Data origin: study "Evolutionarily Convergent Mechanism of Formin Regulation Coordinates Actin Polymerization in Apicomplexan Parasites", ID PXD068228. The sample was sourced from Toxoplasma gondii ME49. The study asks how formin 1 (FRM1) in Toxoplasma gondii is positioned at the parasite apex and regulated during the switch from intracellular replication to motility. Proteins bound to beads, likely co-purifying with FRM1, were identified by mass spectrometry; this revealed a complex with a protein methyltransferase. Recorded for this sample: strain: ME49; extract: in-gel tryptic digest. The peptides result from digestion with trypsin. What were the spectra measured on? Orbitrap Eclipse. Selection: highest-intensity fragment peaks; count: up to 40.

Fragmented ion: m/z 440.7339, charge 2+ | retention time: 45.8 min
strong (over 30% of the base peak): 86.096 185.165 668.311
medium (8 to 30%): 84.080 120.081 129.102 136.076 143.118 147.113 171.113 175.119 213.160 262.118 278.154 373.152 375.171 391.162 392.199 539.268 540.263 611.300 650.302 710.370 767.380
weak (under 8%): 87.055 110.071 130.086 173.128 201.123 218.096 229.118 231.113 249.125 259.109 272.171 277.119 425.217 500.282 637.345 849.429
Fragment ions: {"imm(K-NH3)": 84.080, "imm(L/I)": 86.096, "imm(N)": 87.055, "imm(F)": 120.081, "y1-H2O": 129.102, "y1-NH3": 130.086, "y1": 147.113, "a2": 185.165, "internal VE-CO": 201.123, "b2": 213.160, "internal VE": 229.118, "internal EF-CO": 249.125, "internal EF-H2O": 259.109, "internal FN": 262.118, "internal EF": 277.119, "y2": 278.154, "internal EFN-H2O": 373.152, "y3-NH3": 375.171, "internal EFN": 391.162, "y3": 392.199, "y4": 539.268, "y5-H2O": 650.302, "y5": 668.311, "y6": 767.380}
Peptide matches:
1) LVEFNMK, probability 99%
Elemental formula: C40H65N9O11S
Calculated mass: 879.4524 Da
Matched intensity: 78%
Backbone bonds with an ion: 6 of 6
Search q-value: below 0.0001
Protein: Strictosidine synthase subfamily protein (TGME49_289580, S8F003)
Position in protein: 235-241
Protein's organism: Toxoplasma gondii
Neutral mass: 879.453 Da
Stretches of unproven order: none